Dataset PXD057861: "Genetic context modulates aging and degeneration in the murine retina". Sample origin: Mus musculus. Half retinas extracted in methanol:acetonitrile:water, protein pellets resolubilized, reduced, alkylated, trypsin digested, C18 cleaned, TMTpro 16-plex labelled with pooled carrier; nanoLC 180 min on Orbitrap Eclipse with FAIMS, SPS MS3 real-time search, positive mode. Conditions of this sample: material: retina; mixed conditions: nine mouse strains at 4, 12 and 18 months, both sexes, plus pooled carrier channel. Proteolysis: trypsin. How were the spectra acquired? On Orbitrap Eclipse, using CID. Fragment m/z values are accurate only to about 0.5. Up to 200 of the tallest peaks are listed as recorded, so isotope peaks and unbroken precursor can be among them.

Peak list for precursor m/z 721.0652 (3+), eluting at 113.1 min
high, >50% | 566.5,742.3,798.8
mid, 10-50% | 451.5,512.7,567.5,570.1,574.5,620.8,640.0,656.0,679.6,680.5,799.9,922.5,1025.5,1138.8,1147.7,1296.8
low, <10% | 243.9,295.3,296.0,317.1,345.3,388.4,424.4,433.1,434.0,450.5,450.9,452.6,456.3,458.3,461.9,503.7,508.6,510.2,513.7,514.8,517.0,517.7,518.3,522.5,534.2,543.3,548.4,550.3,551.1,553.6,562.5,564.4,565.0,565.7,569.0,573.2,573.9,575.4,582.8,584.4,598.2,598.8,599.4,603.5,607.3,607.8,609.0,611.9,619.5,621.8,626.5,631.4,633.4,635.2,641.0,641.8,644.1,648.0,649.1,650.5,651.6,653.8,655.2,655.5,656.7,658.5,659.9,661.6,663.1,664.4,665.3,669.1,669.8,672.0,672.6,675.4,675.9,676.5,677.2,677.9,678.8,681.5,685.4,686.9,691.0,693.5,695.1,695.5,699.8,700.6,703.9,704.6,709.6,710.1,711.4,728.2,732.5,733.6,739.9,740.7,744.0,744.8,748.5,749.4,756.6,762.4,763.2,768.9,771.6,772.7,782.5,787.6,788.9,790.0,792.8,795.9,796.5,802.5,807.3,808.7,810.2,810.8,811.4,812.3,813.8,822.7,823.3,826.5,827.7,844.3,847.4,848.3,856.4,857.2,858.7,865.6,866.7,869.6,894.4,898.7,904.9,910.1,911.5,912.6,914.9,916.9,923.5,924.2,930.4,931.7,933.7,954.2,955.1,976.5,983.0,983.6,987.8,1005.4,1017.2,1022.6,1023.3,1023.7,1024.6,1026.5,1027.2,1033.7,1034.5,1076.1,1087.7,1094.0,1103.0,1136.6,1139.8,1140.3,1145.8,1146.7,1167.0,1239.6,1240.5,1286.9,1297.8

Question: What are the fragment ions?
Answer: y1 = 451.5, y1 13C = 452.6, y2 = 566.5, y2 13C = 567.5, b8^2 = 570.1, b9^2 = 620.8, b4 = 633.4, b10-H2O^2 = 640.0, b10^2 = 649.1, y3 = 679.6, y3 13C = 680.5, b11^2 = 742.3, b5 = 748.5, b12^2 = 798.8, b13^2 or y12-H2O^2 = 856.4, y4 = 865.6, y5 = 922.5, y6 = 1023.7, b7 = 1025.5, b7 13C = 1026.5, b8 = 1138.8, b8 13C = 1139.8, b10 = 1296.8, b10 13C = 1297.8

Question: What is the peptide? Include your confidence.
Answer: [TMTpro]-AGTVDYNITGWLDK[TMTpro] [confident]

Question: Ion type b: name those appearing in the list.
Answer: b4, b5, b7, b8, b9, b10, b11 and b12.

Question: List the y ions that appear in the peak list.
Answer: y1, y2, y3, y4, y5 and y6.

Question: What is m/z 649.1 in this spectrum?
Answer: The signal at m/z 649.1 corresponds to b10^2, namely the first 10 residues (AGTVDYNITG), charge 2+.